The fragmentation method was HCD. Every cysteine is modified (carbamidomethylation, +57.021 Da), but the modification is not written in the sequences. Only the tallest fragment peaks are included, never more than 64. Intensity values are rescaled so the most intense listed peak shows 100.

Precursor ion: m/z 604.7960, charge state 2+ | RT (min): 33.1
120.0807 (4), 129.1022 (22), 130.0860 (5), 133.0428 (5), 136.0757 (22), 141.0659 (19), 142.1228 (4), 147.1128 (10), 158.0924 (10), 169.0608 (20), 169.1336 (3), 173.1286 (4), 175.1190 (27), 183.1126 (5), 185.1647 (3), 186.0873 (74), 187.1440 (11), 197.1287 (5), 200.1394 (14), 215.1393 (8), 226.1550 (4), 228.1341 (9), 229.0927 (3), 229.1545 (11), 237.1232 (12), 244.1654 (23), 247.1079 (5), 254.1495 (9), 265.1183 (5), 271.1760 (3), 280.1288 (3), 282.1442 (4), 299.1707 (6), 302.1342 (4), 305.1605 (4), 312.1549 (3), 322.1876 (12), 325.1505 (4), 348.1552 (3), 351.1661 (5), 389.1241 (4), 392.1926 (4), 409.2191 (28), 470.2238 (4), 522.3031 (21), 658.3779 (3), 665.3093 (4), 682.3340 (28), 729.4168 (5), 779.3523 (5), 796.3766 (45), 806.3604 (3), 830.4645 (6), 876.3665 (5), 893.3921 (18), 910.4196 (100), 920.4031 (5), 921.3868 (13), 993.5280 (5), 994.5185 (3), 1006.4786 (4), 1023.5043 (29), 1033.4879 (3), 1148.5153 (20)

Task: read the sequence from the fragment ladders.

Precursor (2+) at m/z 604.7960: neutral mass 1207.577 Da.

y ladder, read from the C-terminal end, beginning with water plus a proton (19.018):
y1 175.1190: +156.1012 = R
y2 322.1876: +147.0686 = F
y3 409.2191: +87.0315 = S
y4 522.3031: +113.0840 = L/I
y5 682.3340: +160.0309 = C(+57.02)
y6 796.3766: +114.0426 = N
y7 910.4196: +114.0430 = N
y8 1023.5043: +113.0847 = L/I
Subtracting the last y ion from MH+: 185.08 = possibly A + N, or G + Q

From the N-terminus, the b series, with one proton (1.007) as its origin:
b2 186.0873: +185.0800 = possibly A + N, or G + Q
b3 299.1707: +113.0834 = L/I

Sequence with mass gaps: [185.0800 Da]LNNCLSFR. Each L may be isoleucine.

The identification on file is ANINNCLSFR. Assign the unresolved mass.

185.0800 Da is AN, whose residues add up to 185.080.
Peptide mass: 1207.577 Da (calculated).

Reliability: secure, 99%
Fragment matches:
120.0807: immonium F
133.0428: immonium C(cam)
158.0924: a2
169.0608: b2-NH3
175.1190: y1
186.0873: b2
200.1394: NI-CO internal
228.1341: NI internal
229.0927: NN internal
271.1760: a3
282.1442: b3-NH3
299.1707: b3
305.1605: y2-NH3
322.1876: y2
389.1241: NNC internal
392.1926: y3-NH3
409.2191: y3
522.3031: y4
665.3093: y5-NH3
682.3340: y5
779.3523: y6-NH3
796.3766: y6
893.3921: y7-NH3
910.4196: y7
1006.4786: y8-NH3
1023.5043: y8